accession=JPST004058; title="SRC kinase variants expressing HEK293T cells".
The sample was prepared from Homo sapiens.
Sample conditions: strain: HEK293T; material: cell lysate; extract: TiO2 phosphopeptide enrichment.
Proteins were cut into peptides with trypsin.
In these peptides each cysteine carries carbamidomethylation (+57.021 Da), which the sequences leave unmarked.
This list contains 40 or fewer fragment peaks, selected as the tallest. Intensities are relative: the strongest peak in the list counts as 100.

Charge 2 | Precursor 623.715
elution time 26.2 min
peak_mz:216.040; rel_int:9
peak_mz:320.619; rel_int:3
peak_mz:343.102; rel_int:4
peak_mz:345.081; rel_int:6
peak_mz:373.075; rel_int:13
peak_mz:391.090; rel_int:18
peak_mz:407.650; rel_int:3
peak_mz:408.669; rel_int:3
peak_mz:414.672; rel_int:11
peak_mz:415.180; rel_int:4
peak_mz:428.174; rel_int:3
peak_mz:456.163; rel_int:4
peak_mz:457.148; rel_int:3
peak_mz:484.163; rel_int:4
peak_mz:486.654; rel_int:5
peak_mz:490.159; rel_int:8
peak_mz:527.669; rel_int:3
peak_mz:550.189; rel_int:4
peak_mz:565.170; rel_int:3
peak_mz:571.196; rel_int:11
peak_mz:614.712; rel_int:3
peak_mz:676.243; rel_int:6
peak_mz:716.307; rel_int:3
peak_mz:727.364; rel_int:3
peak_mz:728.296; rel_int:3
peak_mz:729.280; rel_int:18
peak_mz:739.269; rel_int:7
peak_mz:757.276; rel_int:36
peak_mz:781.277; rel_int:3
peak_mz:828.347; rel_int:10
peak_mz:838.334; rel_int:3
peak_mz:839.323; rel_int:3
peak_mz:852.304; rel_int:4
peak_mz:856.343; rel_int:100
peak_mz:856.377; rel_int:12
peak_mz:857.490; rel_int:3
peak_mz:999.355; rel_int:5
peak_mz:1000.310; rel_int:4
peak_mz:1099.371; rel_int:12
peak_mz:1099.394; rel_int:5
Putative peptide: SCAHDWVY(ph)E (confident)
Formula: C51H68N13O20PS
Share of listed intensity explained: 75%
Observed mass: 1245.415 Da
Order not fixed by the main ion series: S1-C2, A3-H4
Peaks accounted for:
- 391.090: y_2
- 490.159: y_3
- 676.243: y_4
- 999.355: y_7
- 456.163: b_4
- 571.196: b_5
- 757.276: b_6
- 856.343: b_7
- 1099.371: b_8
- 550.189: b_8^2
- 373.075: y_2-H2O
- 739.269: b_6-H2O
- 838.334: b_7-H2O
- 428.174: a_4
- 729.280: a_6
- 828.347: a_7
- 614.712: parent-H2O^2
- 484.163: internal CAHD
- 216.040: immonium Y(ph)